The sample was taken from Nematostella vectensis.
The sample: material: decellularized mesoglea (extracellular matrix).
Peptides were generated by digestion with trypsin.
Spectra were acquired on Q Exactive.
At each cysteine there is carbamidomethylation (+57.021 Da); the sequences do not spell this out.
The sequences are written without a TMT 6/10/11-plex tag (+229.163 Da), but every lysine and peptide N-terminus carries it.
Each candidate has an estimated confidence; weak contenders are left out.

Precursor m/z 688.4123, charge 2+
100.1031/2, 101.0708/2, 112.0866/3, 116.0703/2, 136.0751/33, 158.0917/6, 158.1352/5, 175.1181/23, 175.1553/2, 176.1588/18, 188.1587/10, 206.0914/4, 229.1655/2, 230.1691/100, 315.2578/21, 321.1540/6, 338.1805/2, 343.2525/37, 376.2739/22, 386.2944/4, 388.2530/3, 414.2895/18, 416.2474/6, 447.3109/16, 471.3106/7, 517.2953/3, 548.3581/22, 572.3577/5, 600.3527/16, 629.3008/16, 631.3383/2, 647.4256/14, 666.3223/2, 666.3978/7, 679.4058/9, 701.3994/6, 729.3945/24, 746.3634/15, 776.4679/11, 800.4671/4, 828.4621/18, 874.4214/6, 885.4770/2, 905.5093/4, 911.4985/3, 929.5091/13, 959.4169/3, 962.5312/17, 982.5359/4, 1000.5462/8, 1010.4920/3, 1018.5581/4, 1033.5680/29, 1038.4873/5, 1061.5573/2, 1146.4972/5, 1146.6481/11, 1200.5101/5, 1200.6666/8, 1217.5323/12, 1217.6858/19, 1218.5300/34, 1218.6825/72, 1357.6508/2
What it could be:
  LAGEEVTAK (almost certain)
PTMs: only the fixed ones | Formula: C55[13C]8H108N12[15N]2O19 | Monoisotopic mass: 1374.8124 Da | Matched intensity: 54% | Backbone bonds with an ion: 8 of 8 | Stretches of unproven order: none
Peak identities:
100.1031/2 ?, 101.0708/2 ?, 112.0866/3 ?, 116.0703/2 ?, 136.0751/33 ?, 158.0917/6 ?, 158.1352/5 ?, 175.1181/23 ?, 175.1553/2 ?, 176.1588/18 ?, 188.1587/10 ?, 206.0914/4 ?, 229.1655/2 ?, 230.1691/100 intact tag, 315.2578/21 a1+, 321.1540/6 ?, 338.1805/2 ?, 343.2525/37 b1+, 376.2739/22 y1+, 386.2944/4 a2+, 388.2530/3 ?, 414.2895/18 b2+, 416.2474/6 ?, 447.3109/16 y2+, 471.3106/7 b3+, 517.2953/3 ?, 548.3581/22 y3+, 572.3577/5 a4+, 600.3527/16 b4+, 629.3008/16 ?, 631.3383/2 ?, 647.4256/14 y4+, 666.3223/2 ?, 666.3978/7 ?, 679.4058/9 parent-H2O++, 701.3994/6 a5+, 729.3945/24 b5+, 746.3634/15 ?, 776.4679/11 y5+, 800.4671/4 a6+, 828.4621/18 b6+, 874.4214/6 ?, 885.4770/2 ?, 905.5093/4 y6+, 911.4985/3 b7-H2O+, 929.5091/13 b7+, 959.4169/3 ?, 962.5312/17 y7+, 982.5359/4 b8-H2O+, 1000.5462/8 b8+, 1010.4920/3 ?, 1018.5581/4 ?, 1033.5680/29 y8+, 1038.4873/5 ?, 1061.5573/2 ?, 1146.4972/5 ?, 1146.6481/11 ?, 1200.5101/5 ?, 1200.6666/8 ?, 1217.5323/12 ?, 1217.6858/19 ?, 1218.5300/34 ?, 1218.6825/72 ?, 1357.6508/2 ?